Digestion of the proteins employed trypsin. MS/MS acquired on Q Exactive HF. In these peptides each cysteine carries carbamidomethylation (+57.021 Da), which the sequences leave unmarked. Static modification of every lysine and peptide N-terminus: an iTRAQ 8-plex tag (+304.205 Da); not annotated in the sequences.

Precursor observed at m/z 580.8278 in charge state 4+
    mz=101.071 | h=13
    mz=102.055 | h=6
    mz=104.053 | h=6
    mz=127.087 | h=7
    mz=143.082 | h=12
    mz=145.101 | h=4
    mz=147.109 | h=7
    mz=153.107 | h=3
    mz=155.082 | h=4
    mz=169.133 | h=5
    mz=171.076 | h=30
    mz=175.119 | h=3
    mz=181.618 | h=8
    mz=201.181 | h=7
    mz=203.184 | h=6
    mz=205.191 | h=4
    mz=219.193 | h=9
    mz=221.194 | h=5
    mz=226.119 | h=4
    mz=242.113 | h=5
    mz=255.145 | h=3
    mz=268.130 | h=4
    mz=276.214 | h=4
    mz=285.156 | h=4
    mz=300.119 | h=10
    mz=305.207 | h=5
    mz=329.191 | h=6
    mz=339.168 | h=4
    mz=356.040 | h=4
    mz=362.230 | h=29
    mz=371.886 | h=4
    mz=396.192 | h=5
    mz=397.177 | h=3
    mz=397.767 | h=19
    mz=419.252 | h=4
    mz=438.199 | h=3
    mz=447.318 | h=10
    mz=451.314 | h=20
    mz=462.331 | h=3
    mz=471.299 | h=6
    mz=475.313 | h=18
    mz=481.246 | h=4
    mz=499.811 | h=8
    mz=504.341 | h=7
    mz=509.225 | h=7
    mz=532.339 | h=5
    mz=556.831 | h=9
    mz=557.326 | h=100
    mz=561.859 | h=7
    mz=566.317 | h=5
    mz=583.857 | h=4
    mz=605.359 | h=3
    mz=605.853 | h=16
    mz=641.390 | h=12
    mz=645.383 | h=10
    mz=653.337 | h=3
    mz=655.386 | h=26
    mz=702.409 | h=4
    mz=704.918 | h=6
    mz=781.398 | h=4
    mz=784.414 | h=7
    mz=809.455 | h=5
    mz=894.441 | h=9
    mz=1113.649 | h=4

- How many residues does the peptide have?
  Residues: 12.

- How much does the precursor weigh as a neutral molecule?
  It is 2319.282 Da, since (m/z − 1.00728) × 4 gives that value.

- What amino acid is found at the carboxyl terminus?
  Lysine, i.e. K.

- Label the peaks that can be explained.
  b4 2+ 557.33; b6 2+ 655.39; y1 451.31; b5 2+ 605.85; imm(Q) 101.07; b3 2+ 499.81; y4 784.41; imm(M) 104.05; b7 2+ 704.92; b4 1113.65; y9-NH3 2+ 653.34

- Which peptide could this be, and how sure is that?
  KFNDPVVQSDMK, firm

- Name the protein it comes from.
  Heat shock 70 kDa protein 1-like (A0A8C2S0T3), residues 79 to 90; the same sequence is also encoded elsewhere (other genes: 3).

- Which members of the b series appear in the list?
  b3, b4, b5, b6 and b7.